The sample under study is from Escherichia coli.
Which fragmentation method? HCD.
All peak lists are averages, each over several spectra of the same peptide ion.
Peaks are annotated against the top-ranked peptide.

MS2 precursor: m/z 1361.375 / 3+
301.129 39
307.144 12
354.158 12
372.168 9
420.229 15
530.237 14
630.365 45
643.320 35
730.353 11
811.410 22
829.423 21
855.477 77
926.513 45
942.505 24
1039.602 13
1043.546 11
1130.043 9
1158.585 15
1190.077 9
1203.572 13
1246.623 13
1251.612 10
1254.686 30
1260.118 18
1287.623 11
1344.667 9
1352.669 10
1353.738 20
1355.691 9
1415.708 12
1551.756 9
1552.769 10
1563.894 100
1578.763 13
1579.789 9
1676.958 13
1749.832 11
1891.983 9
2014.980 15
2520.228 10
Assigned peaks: 307.144 -> y2, 420.229 -> y3, 630.365 -> y5, 855.477 -> y7, 926.513 -> y8, 1039.602 -> y9, 1254.686 -> y11, 1563.894 -> y14, 301.129 -> b2, 372.168 -> b3, 530.237 -> b5, 643.320 -> b6, 730.353 -> b7, 829.423 -> b8, 942.505 -> b9, 1043.546 -> b10, 1158.585 -> b11, 1287.623 -> b12, 1415.708 -> b13, 1130.043 -> b20²⁺, 1203.572 -> b21²⁺, 1260.118 -> b22²⁺, 354.158 -> b3-H2O, 811.410 -> b8-H2O, 1251.612 -> b22-NH3²⁺, 1355.691 -> precursor-NH3³⁺
Proposed sequence: HYASAISVLTDEKYFQGSFNFLPIVSQIAPQPILC[Carbamidomethyl]K
Match probability: 99%
Molecular formula: C190H289N45O53S
Theoretical neutral mass: 4081.1023 Da
Protein match: Tryptophan biosynthesis protein TrpCF (trpC, P00909)
Species: Escherichia coli
Residues the ladder does not order: H1-Y2, S4-A5, Y14-N20, P23-V25, S26-Q27, P30-Q31, P32-I33, C35-K36